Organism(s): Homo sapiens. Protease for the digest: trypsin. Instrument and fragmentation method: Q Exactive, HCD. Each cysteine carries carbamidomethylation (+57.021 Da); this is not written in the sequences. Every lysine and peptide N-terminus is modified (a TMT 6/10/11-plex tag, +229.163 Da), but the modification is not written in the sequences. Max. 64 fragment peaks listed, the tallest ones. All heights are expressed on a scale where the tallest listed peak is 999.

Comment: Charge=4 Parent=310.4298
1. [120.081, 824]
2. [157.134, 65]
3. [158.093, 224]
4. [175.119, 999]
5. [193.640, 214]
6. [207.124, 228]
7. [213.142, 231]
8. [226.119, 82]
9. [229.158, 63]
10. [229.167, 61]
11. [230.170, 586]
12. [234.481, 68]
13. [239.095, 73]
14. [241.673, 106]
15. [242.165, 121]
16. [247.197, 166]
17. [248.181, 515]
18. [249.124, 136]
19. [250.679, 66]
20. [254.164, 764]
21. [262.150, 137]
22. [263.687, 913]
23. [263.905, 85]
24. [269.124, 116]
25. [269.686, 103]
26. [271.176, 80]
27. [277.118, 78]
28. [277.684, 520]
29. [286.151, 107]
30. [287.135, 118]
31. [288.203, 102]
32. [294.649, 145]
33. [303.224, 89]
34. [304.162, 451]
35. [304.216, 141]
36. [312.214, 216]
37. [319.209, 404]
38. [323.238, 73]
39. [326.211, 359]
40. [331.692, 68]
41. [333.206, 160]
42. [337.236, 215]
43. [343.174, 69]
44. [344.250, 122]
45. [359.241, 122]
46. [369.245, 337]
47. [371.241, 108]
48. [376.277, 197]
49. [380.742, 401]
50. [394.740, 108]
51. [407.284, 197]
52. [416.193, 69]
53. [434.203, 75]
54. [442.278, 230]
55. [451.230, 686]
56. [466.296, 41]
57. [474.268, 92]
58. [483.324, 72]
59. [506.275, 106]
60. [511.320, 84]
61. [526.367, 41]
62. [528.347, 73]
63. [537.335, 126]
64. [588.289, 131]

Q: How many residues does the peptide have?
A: Its length is 8 residues.

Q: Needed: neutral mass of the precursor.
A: 1237.690 Da; that is (m/z − 1.00728) times 4.

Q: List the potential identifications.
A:
1. RPAPHFER (prob. 99%)

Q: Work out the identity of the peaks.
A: 120.08 F immonium, 158.09 y1-NH3+, 175.12 y1+, 193.64 b1++, 226.12 y3++, 230.17 intact tag, 242.17 b2++, 249.12 internal FE-CO, 277.12 internal FE, 277.68 b3++, 286.15 y2-H2O+, 287.14 y2-NH3+, 294.65 y4++, 304.16 y2+, 326.21 b4++, 343.17 y5++, 394.74 b5++, 434.20 y3-NH3+, 451.23 y3+, 466.30 b2-NH3+, 483.32 b2+, 526.37 a3+, 537.34 b3-NH3+, 588.29 y4+

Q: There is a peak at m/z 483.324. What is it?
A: The peak at m/z 483.324 is b2+: the first 2 residues (RP), charge 1+.

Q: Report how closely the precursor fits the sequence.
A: The calculated m/z is 310.4293, so the error is +1.5 ppm.

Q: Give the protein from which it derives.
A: Band 4.1-like protein 2 (EPB41L2, O43491), residues 534 to 541 (shared; other genes: 1).

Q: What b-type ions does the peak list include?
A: b1, b2, b3, b4 and b5.